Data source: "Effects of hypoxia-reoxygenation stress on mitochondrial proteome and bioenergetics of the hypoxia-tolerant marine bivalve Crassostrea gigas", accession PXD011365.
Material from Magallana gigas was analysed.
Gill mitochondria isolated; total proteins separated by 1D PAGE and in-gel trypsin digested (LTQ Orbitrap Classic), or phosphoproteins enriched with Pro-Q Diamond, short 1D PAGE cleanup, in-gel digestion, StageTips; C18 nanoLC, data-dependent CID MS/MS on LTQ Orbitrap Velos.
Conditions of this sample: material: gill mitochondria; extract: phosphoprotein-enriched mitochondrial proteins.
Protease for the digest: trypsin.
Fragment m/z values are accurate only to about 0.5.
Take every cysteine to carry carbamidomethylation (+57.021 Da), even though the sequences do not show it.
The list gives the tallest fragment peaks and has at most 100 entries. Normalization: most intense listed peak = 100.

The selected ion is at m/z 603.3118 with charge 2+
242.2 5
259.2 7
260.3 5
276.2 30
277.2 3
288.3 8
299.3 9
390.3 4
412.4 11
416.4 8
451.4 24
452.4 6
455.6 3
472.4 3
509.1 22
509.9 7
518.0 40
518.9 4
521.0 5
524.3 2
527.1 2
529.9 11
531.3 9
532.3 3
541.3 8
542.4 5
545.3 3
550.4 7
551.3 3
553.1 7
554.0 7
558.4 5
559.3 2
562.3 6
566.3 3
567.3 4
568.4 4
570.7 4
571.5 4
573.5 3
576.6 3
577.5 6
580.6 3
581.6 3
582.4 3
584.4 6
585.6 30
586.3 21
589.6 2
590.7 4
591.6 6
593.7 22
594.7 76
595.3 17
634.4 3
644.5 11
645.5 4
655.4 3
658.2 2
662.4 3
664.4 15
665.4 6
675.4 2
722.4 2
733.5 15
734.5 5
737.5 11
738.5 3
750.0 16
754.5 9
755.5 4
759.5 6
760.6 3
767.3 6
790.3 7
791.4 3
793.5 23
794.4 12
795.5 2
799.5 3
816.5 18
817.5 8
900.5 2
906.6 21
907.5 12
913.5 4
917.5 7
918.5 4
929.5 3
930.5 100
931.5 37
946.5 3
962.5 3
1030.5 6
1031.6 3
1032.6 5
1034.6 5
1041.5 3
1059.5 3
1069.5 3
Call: FQNGDIDGVLK - high
PTMs: none | Mass error: +0.2 ppm | Intensity explained: 39% | Bond coverage: 9 of 10 | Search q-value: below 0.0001 | Order not shown by the fragments: G8-V9
Fragment ions:
mz,ion
259.2,b2-NH3
276.2,b2
390.3,b3
416.4,y4
529.9,y10^2
531.3,y5
532.3,y5 iso1
545.3,b5-NH3
562.3,b5
594.7,parent-H2O^2
644.5,y6
645.5,y6 iso1
675.4,b6
759.5,y7
760.6,y7 iso1
790.3,b7
791.4,b7 iso1
799.5,y8-NH3
816.5,y8
817.5,y8 iso1
929.5,b9-NH3
930.5,y9
931.5,y9 iso1
946.5,b9
1059.5,b10